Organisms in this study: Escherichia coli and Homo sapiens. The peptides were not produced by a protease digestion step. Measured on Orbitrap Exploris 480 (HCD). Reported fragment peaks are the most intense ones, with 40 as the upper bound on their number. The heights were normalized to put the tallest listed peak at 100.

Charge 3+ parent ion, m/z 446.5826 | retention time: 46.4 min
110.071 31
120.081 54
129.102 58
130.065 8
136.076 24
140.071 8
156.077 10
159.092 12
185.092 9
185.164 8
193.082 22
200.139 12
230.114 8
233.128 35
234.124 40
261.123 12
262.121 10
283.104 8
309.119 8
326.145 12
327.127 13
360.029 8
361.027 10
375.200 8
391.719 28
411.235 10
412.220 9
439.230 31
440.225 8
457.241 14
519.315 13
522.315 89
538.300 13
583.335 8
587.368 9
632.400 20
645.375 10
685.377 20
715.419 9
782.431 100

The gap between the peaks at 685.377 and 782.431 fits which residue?
gap=97.054; residue=proline (P); residue mass=97.053

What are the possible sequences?
QTNLVPYPRIH, probability 0.99

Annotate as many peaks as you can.
156.077 [y1], 522.315 [y4], 685.377 [y5], 782.431 [y6], 391.719 [y6²⁺], 230.114 [b2], 457.241 [b4], 326.145 [b3-H2O], 327.127 [b3-NH3], 439.230 [b4-H2O], 538.300 [b5-H2O], 233.128 [PY-CO internal], 261.123 [PY internal], 110.071 [imm(H)], 136.076 [imm(Y)]

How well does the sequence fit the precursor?
The calculated m/z equals 446.5823; accordingly, the error equals +0.6 ppm.

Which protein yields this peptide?
Tubulin alpha chain-like 3 (TUBAL3, A6NHL2, Homo sapiens), residues 263 to 273; number of other genes with the same peptide: 7.